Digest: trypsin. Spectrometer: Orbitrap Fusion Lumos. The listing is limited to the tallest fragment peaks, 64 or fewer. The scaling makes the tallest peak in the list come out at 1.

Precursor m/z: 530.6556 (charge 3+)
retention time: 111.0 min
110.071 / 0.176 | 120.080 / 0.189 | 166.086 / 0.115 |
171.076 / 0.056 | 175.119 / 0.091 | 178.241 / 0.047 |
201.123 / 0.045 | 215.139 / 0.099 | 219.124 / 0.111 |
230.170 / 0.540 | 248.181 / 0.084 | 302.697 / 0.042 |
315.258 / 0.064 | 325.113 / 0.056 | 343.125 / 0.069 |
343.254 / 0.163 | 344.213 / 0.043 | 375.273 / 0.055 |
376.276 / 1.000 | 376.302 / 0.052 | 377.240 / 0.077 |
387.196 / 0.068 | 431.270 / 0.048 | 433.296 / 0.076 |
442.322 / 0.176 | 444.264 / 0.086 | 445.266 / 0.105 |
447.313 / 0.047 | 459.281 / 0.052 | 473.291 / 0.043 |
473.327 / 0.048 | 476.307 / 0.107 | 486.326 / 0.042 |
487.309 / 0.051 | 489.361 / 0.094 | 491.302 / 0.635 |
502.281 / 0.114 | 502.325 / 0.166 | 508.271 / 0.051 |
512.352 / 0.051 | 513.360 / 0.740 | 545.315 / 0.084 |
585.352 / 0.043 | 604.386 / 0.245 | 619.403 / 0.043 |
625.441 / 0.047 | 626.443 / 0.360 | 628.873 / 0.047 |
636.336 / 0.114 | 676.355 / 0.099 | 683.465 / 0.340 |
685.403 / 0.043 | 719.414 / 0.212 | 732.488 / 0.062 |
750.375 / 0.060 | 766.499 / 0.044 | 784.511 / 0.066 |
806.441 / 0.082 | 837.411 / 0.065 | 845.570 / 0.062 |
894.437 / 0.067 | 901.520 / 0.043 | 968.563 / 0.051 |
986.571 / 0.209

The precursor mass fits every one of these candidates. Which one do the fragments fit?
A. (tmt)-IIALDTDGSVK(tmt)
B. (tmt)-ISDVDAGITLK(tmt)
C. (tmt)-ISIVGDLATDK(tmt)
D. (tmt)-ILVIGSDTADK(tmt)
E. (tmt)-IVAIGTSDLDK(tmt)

E
b and y ion matches: 3 for A, 4 for B, 3 for C, 3 for D and 13 for E.

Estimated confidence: 0.99
Assignments: intact tag 230.17 | y3++ 302.70 | a1+ 315.26 | b1+ 343.25 | y1+ 376.28 | b2+ 442.32 | y2-H2O+ 473.29 | y2+ 491.30 | b3+ 513.36 | y3+ 604.39 | b4+ 626.44 | b5+ 683.47 | y4+ 719.41 | b6-H2O+ 766.50 | b6+ 784.51 | y5+ 806.44 | b8-H2O+ 968.56 | b8+ 986.57